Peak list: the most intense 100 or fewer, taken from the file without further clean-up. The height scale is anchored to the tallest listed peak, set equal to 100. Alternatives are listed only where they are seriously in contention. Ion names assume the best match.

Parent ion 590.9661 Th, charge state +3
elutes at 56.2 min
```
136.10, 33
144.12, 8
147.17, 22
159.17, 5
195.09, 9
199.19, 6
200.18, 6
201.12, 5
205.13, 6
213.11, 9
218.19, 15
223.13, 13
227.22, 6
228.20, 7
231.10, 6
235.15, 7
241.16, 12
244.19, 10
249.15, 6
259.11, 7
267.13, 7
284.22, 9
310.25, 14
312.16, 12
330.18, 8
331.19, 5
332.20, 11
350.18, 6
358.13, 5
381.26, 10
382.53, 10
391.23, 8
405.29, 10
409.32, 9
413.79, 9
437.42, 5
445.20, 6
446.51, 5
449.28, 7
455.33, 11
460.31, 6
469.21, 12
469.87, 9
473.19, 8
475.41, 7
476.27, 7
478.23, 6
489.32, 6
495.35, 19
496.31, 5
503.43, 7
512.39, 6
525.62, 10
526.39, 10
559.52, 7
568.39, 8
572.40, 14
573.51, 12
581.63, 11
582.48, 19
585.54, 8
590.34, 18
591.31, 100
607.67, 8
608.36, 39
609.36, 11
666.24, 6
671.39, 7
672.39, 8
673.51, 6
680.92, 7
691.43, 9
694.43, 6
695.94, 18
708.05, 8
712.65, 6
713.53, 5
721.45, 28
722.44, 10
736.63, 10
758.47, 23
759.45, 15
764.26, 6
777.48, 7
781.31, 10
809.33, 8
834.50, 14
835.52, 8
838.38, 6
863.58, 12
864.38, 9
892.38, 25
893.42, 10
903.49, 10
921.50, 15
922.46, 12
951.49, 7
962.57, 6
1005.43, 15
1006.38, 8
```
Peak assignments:
147.17  y1 +K
218.19  y2 +A
381.26  y3 +Y
495.35  y4 +N
608.36  y5 +L
721.45  y6 +L
834.50  y7 +L
962.57  y8 +Q
672.39  y11++ +EHD
708.05  y12++ +A
809.33  b6
469.21  b7++ +Q
582.48  b9++ +LL
695.94  b11++ +LN
777.48  b12++ +Y
200.18  y2-H2O
478.23  y4-NH3
136.10  immonium Y
496.31  y4 iso1
609.36  y5 iso1
722.44  y6 iso1
835.52  y7 iso1
Proposed sequence: C[Nethylmaleimide]KAEHDQLLLNYAK - 0.99
Modifications: N-ethylmaleimide on C1; Elemental formula: C78H123N21O24S; Calculated mass: 1769.8771 Da; Precursor error: -0.3 ppm; Source protein: Lamin-B1 (LMNB1, P20700); Protein positions: 110-123; Taxon: Homo sapiens; Neutral mass: 1769.876 Da; Order not fixed by the main ion series: C1-K2, E4-D6

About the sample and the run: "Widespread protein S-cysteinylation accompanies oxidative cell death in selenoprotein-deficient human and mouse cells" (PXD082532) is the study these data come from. Organisms in this study: Homo sapiens and Mus musculus. Conditions of this sample: extract: in-gel tryptic digest. Digested with trypsin. These are HCD spectra acquired on Orbitrap Fusion Lumos. Expect fragment mass errors of up to 0.5 m/z.